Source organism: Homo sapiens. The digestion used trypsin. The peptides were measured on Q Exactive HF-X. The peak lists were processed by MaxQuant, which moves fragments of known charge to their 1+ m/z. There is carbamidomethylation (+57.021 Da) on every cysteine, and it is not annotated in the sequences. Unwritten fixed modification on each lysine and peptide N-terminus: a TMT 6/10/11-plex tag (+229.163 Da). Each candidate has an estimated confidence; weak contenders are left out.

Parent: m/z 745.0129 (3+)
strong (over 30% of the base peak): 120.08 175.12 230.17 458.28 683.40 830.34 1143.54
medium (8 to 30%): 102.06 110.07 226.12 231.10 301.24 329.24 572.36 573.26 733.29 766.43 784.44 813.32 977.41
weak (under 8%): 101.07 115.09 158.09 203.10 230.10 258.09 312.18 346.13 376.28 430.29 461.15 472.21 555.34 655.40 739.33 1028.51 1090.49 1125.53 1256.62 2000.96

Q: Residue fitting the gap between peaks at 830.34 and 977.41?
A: That is a gap of 147.07, so it matches phenylalanine (F) (residue mass 147.07).

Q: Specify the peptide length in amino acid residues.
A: 16 residues.

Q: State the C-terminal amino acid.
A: Arginine, written R.

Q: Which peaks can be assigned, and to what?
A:
* 101.07 = Imm-Q
* 102.06 = Imm-E
* 110.07 = Imm-H
* 120.08 = Imm-F
* 158.09 = y1-NH3
* 175.12 = y1
* 203.10 = internal TE-CO
* 226.12 = internal PQ
* 230.10 = internal PC-CO
* 230.17 = tag ion
* 231.10 = internal TE
* 258.09 = internal PC
* 301.24 = a1
* 312.18 = y2
* 329.24 = b1
* 346.13 = internal TED
* 430.29 = a2
* 458.28 = b2
* 461.15 = internal TEDD
* 472.21 = y3
* 555.34 = b3
* 573.26 = y4
* 655.40 = a4
* 683.40 = b4
* 733.29 = y5
* 739.33 = prec-NH3^3
* 766.43 = b5-H2O
* 784.44 = b5
* 813.32 = y6-NH3
* 830.34 = y6
* 977.41 = y7
* 1028.51 = b7
* 1090.49 = y8
* 1125.53 = b8-H2O
* 1143.54 = b8
* 1256.62 = b9

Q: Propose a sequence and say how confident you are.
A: VEPQTEDDLFPCTCHR
Assignment confidence: 0.99

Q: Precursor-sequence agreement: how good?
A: Compared with the calculated m/z (745.0120), the error amounts to +1.2 ppm.

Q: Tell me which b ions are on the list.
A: b1, b2, b3, b4, b5, b7, b8 and b9.